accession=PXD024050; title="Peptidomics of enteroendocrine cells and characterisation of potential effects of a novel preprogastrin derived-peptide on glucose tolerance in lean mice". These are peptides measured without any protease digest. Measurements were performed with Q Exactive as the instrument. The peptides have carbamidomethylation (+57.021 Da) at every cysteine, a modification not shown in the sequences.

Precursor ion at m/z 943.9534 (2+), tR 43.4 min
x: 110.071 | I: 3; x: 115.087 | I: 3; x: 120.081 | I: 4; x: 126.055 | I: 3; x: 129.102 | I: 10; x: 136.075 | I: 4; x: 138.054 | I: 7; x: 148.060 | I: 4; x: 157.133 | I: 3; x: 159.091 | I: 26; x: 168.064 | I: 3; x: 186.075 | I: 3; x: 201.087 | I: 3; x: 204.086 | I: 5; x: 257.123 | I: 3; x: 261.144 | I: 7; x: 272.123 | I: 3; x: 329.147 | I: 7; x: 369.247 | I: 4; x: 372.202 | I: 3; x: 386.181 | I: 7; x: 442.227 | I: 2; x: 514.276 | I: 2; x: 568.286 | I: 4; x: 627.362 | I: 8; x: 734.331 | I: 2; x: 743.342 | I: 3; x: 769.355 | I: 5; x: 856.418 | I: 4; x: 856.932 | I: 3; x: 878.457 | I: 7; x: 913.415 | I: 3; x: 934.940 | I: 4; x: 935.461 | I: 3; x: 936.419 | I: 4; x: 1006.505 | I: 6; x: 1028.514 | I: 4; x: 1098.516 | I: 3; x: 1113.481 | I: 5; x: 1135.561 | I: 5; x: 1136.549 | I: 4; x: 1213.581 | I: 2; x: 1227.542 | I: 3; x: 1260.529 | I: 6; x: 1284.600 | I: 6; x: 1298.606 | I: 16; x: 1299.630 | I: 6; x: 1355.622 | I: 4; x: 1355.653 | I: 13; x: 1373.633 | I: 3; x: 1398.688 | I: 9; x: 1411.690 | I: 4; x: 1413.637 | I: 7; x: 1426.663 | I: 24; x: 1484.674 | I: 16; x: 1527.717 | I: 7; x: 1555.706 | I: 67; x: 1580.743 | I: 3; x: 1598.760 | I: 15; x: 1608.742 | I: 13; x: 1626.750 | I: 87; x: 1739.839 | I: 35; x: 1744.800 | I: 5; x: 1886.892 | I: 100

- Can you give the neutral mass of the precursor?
  It is 1885.892 Da, since (m/z − 1.00728) × 2 gives that value.

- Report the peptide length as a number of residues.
  19 amino acid residues.

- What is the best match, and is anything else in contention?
  AAWGKIGGHGAEYGAEALE
Match confidence: 99%
Lower-ranked matches: none found

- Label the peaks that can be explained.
  imm H 110.071, a2 115.087, imm Y 136.075, y1 148.060, imm W 159.091, int. AE 201.087, y2 261.144, int. AEA 272.123, int. WGK 372.202, b4 386.181, b5 514.276, b12^2+ 568.286, b6 627.362, y7-H2O 734.331, b16-H2O^2+ 769.355, b9 878.457, prec-H2O^2+ 934.940, b10 935.461, b11 1006.505, b12 1135.561, y13 1260.529, b13 1298.606, y14-H2O 1355.622, b14 1355.653, y14 1373.633, a15 1398.688, b15 1426.663, y15-NH3 1484.674, a16 1527.717, b16 1555.706, a17 1598.760, b17-H2O 1608.742, b17 1626.750, b18 1739.839, y17 1744.800, prec 1886.892